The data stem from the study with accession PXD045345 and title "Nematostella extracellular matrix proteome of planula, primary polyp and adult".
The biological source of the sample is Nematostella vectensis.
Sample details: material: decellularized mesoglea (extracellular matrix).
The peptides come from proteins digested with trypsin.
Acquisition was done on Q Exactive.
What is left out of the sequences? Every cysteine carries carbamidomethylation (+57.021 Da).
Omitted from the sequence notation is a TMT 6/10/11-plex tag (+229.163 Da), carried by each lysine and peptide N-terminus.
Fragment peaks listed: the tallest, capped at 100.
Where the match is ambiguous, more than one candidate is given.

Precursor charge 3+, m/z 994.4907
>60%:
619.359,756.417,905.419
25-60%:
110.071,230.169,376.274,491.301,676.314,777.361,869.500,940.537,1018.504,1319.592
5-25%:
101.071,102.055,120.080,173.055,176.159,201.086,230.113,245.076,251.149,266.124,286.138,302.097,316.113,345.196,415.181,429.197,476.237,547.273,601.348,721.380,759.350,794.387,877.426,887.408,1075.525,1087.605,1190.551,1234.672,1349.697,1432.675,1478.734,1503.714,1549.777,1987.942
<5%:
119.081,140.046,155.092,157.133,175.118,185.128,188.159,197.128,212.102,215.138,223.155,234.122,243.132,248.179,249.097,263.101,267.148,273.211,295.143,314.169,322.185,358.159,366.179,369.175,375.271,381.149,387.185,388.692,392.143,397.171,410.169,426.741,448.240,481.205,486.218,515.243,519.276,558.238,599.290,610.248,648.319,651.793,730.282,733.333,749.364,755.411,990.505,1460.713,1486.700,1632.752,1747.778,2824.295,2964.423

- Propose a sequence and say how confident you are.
  DMAETQIGDELAEDFFALHQDK
Match probability: 0.99

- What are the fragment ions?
  756.417 [y4]; 905.419 [b6]; 619.359 [y3]; 1018.504 [b7]; 376.274 [y1]; 676.314 [b4]; 110.071 [imm(H)]; 491.301 [y2]; 940.537 [y6]; 869.500 [y5]; 230.169 [cleaved tag]; 1319.592 [b10]; 777.361 [b5]; 120.080 [imm(F)]; 1190.551 [b9]; 1087.605 [y7]; 887.408 [b6-H2O]; 547.273 [b3]; 759.350 [b5-H2O]; 415.181 [IGDE internal]; 1234.672 [y8]; 1432.675 [b11]; 345.196 [b1]; 302.097 [GDE internal]; 1075.525 [b8]; 245.076 [DE internal]; 1549.777 [y11]; 476.237 [b2]; 1503.714 [b12]; 1349.697 [y9]; 230.113 [TQ internal]; 251.149 [LH internal]; 316.113 [AED internal]; 266.124 [HQ internal]; 286.138 [IGD internal]; 102.055 [imm(E)]; 1478.734 [y10]; 173.055 [GD internal]; 101.071 [imm(Q)]; 877.426 [a6]; 429.197 [DELA internal]; 201.086 [AE internal]; 601.348 [y3-H2O]; 185.128 [LA internal]; 1747.778 [b14]; 243.132 [EL internal]; 448.240 [a2]; 223.155 [LH-CO internal]; 212.102 [TQ-H2O internal]; 1632.752 [b13]; 410.169 [DFF internal]; 314.169 [ELA internal]; 263.101 [DF internal]; 392.143 [EDF internal]; 381.149 [HQD internal]; 295.143 [FF internal]; 358.159 [DEL internal]; 519.276 [a3]; 366.179 [FFA internal]; 215.138 [EL-CO internal]; 990.505 [a7]; 322.185 [ALH internal]; 648.319 [a4]; 267.148 [FF-CO internal]; 481.205 [DFFA internal]; 157.133 [LA-CO internal]; 749.364 [a5]; 1486.700 [b12-NH3]; 426.741 [y5-NH3²⁺]

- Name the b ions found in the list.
  b1, b2, b3, b4, b5, b6, b7, b8, b9, b10, b11, b12, b13 and b14.

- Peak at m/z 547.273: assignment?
  Identity of m/z 547.273: b3 - the first 3 residues (DMA), charge 1+.